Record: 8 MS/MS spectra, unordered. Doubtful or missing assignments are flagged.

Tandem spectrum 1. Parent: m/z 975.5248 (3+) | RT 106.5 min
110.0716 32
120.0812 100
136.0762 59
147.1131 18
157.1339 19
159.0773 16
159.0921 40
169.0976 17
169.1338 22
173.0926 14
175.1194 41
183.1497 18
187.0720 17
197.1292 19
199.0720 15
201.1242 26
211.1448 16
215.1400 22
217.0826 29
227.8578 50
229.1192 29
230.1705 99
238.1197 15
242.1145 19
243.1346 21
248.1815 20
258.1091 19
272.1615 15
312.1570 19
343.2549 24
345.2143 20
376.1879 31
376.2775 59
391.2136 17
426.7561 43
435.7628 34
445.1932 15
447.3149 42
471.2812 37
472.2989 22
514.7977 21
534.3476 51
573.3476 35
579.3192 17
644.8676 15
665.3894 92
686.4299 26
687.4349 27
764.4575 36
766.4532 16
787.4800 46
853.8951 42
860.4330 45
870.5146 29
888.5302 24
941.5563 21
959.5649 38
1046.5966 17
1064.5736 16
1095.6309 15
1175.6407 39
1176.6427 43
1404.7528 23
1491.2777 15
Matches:
- (tmt)-LETLTTASEIDALEAANWVMSAK(tmt) selected as M+2 - 99%
Mods: a TMT 6/10/11-plex tag on the N-terminus and a TMT 6/10/11-plex tag on K23; Chemical formula: C123[13C]8H214N28[15N]2O42S; Protein's organism: Drosophila melanogaster
Marked peaks: 230.1705 (whole tag); 665.3894 (y4); 376.2775 (y1); 534.3476 (y3); 787.4800 (b5); 1176.6427 (b9 13C); 447.3149 (y2); 159.0921 (imm(W)); 1175.6407 (b9); 959.5649 (b7); 764.4575 (y5); 573.3476 (b3); 870.5146 (b6-H2O); 687.4349 (b4 13C); 686.4299 (b4); 888.5302 (b6); 343.2549 (b1); 472.2989 (b2); 941.5563 (b7-H2O); 1046.5966 (b8); 1064.5736 (y7); 445.1932 (SEID internal)

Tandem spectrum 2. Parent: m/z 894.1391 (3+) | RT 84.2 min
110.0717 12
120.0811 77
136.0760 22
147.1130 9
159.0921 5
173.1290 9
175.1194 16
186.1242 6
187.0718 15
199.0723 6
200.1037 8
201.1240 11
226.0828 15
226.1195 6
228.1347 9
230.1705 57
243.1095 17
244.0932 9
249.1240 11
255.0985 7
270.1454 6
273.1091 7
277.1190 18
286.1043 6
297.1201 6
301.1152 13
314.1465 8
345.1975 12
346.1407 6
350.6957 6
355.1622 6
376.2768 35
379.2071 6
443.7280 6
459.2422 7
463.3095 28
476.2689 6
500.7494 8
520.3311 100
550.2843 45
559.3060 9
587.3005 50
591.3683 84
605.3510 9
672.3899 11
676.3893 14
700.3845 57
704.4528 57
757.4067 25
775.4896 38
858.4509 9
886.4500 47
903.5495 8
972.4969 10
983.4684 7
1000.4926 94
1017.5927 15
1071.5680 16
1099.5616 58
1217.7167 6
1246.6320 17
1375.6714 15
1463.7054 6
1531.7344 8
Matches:
- (tmt)-DNQLGENVFESSLNQALAGSK(tmt) selected as M+1 - 99%
Mods: a TMT 6/10/11-plex tag on the N-terminus and a TMT 6/10/11-plex tag on K21; Chemical formula: C109[13C]8H189N29[15N]2O40; Protein's organism: Drosophila melanogaster
Marked peaks: 520.3311 (y3); 1000.4926 (b7); 591.3683 (y4); 120.0811 (imm(F)); 1099.5616 (b8); 704.4528 (y5); 230.1705 (whole tag); 700.3845 (b4); 587.3005 (b3); 886.4500 (b6); 775.4896 (y6); 376.2768 (y1); 463.3095 (y2); 757.4067 (b5); 277.1190 (FE internal); 1246.6320 (b9); 243.1095 (NQ internal); 1071.5680 (a8); 187.0718 (GE internal); 1017.5927 (y8); 226.0828 (EN-H2O internal); 1375.6714 (b10); 301.1152 (GEN internal); 345.1975 (b1); 672.3899 (a4); 249.1240 (FE-CO internal); 201.1240 (SL internal); 972.4969 (a7); 559.3060 (a3); 173.1290 (SL-CO internal); 244.0932 (EN internal); 228.1347 (LN internal); 858.4509 (a6); 1531.7344 (b12-H2O); 314.1465 (NQA internal); 200.1037 (QA internal); 903.5495 (y7); 459.2422 (b2); 983.4684 (b7-NH3); 1217.7167 (y10)

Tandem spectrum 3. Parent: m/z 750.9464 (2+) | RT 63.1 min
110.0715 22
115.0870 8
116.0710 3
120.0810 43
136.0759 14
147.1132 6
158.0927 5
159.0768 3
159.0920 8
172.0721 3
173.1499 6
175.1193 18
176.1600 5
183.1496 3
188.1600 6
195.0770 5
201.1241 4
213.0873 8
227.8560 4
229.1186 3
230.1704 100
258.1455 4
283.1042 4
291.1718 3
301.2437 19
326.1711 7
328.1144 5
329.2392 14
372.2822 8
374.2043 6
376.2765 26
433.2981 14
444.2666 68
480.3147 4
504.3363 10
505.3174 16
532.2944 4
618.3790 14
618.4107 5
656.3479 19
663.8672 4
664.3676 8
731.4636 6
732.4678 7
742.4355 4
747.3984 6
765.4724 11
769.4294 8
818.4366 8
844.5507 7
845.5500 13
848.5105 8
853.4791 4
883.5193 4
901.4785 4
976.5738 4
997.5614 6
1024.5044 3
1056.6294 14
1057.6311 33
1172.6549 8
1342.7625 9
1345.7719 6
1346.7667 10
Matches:
- (tmt)-VDPDLINAGK(tmt) selected as M+1 - 99%
Mods: a TMT 6/10/11-plex tag on the N-terminus and a TMT 6/10/11-plex tag on K10; Chemical formula: C61[13C]8H116N14[15N]2O20
Marked peaks: 230.1704 (whole tag); 444.2666 (b2); 1057.6311 (y8 13C); 376.2765 (y1); 656.3479 (b4); 301.2437 (a1); 433.2981 (y2); 1056.6294 (y8); 329.2392 (b1); 618.3790 (y4); 845.5500 (y6 13C); 504.3363 (y3); 769.4294 (b5); 732.4678 (y5 13C); 326.1711 (PDL internal); 844.5507 (y6); 731.4636 (y5); 328.1144 (DPD internal)

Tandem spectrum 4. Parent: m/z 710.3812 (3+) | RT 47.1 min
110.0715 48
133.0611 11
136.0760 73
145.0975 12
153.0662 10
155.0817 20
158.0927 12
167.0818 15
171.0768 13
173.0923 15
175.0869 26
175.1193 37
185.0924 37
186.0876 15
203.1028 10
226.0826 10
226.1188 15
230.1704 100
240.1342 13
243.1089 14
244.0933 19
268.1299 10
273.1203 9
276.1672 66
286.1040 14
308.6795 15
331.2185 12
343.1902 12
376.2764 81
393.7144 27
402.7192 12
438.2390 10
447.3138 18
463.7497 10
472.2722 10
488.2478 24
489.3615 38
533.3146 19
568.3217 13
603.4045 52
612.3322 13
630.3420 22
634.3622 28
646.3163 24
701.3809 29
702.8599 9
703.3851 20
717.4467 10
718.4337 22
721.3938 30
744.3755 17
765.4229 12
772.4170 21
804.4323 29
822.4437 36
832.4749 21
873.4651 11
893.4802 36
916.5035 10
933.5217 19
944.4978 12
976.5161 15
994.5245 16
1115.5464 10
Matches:
- (tmt)-TTTTSTATTTTNN(deam)NIK(tmt) - 85%
- (tmt)-TTTTSTATTTTN(deam)NNIK(tmt) - 10%
Mods: a TMT 6/10/11-plex tag on the N-terminus, deamidation on N13 and a TMT 6/10/11-plex tag on K16; Chemical formula: C82[13C]8H155N21[15N]2O35
Marked peaks (first sequence): 230.1704 (whole tag); 376.2764 (y1); 603.4045 (y3); 489.3615 (y2); 822.4437 (b6); 893.4802 (b7); 721.3938 (b5); 804.4323 (b6-H2O); 634.3622 (b4); 718.4337 (y4); 832.4749 (y5); 703.3851 (b5-H2O); 933.5217 (y6); 533.3146 (b3); 994.5245 (b8); 976.5161 (b8-H2O); 331.2185 (b1); 916.5035 (y6-NH3)

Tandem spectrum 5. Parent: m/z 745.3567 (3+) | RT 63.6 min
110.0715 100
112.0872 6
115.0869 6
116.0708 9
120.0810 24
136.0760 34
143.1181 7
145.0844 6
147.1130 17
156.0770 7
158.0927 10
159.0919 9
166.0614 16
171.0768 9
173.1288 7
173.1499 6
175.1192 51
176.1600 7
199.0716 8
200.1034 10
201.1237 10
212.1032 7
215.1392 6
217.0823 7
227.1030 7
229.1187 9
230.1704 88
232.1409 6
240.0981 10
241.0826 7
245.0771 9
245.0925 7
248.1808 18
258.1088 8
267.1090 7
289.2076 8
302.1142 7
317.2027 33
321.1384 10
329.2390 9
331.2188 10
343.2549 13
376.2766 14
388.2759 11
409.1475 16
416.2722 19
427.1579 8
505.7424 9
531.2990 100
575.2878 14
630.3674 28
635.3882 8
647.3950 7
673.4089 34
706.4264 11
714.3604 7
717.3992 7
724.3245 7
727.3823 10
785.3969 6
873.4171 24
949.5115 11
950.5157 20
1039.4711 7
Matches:
- (tmt)-ENVGDEHAISLDESFEGR selected as M+1 - 50%
Marked peaks: 110.0715 (imm(H)); 230.1704 (whole tag); 175.1192 (y1); 120.0810 (imm(F)); 873.4171 (b6); 158.0927 (y1-NH3); 331.2188 (a1); 505.7424 (b7 2+); 1039.4711 (y9); 724.3245 (y6); 232.1409 (y2); 112.0872 (imm(R-NH3))

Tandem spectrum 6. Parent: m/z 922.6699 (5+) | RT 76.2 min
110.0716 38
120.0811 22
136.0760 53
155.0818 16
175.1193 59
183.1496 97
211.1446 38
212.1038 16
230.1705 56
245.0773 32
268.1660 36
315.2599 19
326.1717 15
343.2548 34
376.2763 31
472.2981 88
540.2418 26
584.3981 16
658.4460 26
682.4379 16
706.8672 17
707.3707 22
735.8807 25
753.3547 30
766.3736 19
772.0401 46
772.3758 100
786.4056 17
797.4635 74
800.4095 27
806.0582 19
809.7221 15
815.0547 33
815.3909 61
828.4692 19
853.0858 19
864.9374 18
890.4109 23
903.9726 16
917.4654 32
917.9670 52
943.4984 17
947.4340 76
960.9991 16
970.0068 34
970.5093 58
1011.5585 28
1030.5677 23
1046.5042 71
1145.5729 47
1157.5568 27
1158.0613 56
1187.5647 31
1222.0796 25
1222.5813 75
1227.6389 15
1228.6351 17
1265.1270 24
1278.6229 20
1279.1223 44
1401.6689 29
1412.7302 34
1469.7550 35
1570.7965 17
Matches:
- (tmt)-LEPLDVDTDSERPHYTTDELIPLGTTGPGLVVGHNVSYDR selected as M+2 - 99%
Mods: a TMT 6/10/11-plex tag on the N-terminus; Chemical formula: C199[13C]4H317N52[15N]O69; Protein's organism: Drosophila melanogaster
Marked peaks: 772.3758 (b18 3+ 13C); 183.1496 (PL-CO internal); 472.2981 (b2); 947.4340 (y8); 1222.5813 (b19 2+ 13C); 797.4635 (b5); 1046.5042 (y9); 815.3909 (b19 3+ 13C); 175.1193 (y1); 970.5093 (y19 2+ 13C); 230.1705 (whole tag); 1158.0613 (b18 2+ 13C); 136.0760 (imm(Y)); 917.9670 (b14 2+ 13C); 1145.5729 (y10); 772.0401 (b18 3+); 1279.1223 (b20 2+ 13C); 110.0716 (imm(H)); 211.1446 (PL internal); 268.1660 (PLG internal); 1469.7550 (y14); 343.2548 (b1); 1412.7302 (y13); 970.0068 (y19 2+); 815.0547 (b19 3+); 245.0773 (DE internal); 917.4654 (b14 2+); 753.3547 (y6); 1011.5585 (b7); 1157.5568 (b18 2+); 800.4095 (b12 2+); 540.2418 (y4); 1222.0796 (b19 2+); 890.4109 (y7); 707.3707 (y13 2+ 13C); 1278.6229 (b20 2+); 315.2599 (a1); 864.9374 (y17 2+); 1570.7965 (y15); 706.8672 (y13 2+); 1228.6351 (b9 13C); 155.0818 (GP internal); 212.1038 (GPG internal); 682.4379 (b4); 960.9991 (y19-H2O 2+); 1227.6389 (b9); 326.1717 (PLD internal)

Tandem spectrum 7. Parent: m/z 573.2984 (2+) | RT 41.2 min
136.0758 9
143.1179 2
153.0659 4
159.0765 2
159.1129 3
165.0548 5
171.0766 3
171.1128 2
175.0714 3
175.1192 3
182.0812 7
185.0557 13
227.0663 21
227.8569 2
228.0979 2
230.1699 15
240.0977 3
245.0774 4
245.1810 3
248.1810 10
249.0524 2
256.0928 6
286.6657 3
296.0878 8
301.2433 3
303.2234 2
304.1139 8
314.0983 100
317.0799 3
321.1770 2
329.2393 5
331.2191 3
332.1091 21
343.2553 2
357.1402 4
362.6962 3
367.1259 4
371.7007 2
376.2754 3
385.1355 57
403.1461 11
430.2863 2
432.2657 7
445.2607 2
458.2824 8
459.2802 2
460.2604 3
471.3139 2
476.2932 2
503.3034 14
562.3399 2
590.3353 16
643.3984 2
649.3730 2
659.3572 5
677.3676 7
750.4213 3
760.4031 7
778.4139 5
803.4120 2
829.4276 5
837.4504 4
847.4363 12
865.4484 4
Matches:
- (tmt)-TTASSTSVY - 99%
Mods: a TMT 6/10/11-plex tag on the N-terminus; Chemical formula: C46[13C]4H81N10[15N]O19; Protein's organism: Drosophila melanogaster
Marked peaks: 590.3353 (b4); 230.1699 (whole tag); 503.3034 (b3); 847.4363 (b7-H2O); 136.0758 (imm(Y)); 677.3676 (b5); 432.2657 (b2); 182.0812 (y1); 760.4031 (b6-H2O); 659.3572 (b5-H2O); 778.4139 (b6); 865.4484 (b7); 837.4504 (a7); 750.4213 (a6); 331.2191 (b1); 649.3730 (a5); 562.3399 (a4); 303.2234 (a1)

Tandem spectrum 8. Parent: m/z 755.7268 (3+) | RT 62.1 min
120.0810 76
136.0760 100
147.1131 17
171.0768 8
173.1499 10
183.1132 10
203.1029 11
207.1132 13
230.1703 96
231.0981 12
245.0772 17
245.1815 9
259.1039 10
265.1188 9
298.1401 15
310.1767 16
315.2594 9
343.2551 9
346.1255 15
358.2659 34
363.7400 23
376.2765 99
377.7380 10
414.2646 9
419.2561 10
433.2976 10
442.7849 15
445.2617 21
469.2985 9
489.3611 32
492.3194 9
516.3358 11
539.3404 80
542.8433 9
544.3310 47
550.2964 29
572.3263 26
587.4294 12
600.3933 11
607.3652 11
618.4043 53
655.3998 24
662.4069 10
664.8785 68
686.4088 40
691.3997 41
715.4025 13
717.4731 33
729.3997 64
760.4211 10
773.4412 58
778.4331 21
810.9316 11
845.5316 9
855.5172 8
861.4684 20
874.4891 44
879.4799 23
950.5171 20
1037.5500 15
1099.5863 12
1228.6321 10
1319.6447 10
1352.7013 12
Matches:
- K(tmt)PAEVTEDEYTSFYK(tmt) - 65%
- (tmt)-KPAEVTEDEYTSFYK(tmt) - 35%
Protein's organism: Drosophila melanogaster
Marked peaks (first sequence): 136.0760 (imm(Y)); 376.2765 (y1); 230.1703 (whole tag); 539.3404 (y2); 120.0810 (imm(F)); 773.4412 (y4); 874.4891 (y5); 686.4088 (y3); 358.2659 (y1-H2O); 550.2964 (b8 2+); 655.3998 (b4); 298.1401 (PAE internal); 1037.5500 (y6); 346.1255 (TED internal); 1099.5863 (b8); 377.7380 (b5 2+); 419.2561 (b6-H2O 2+); 1228.6321 (b9); 855.5172 (b6)

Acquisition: The sample material stems from Drosophila melanogaster. The sample: extract: iPOND streptavidin pull-down of EdU-labelled nascent chromatin; multiplexed conditions: EdU pulse and thymidine chase replicates. Peptides were produced with trypsin as the protease. Fragmentation = HCD.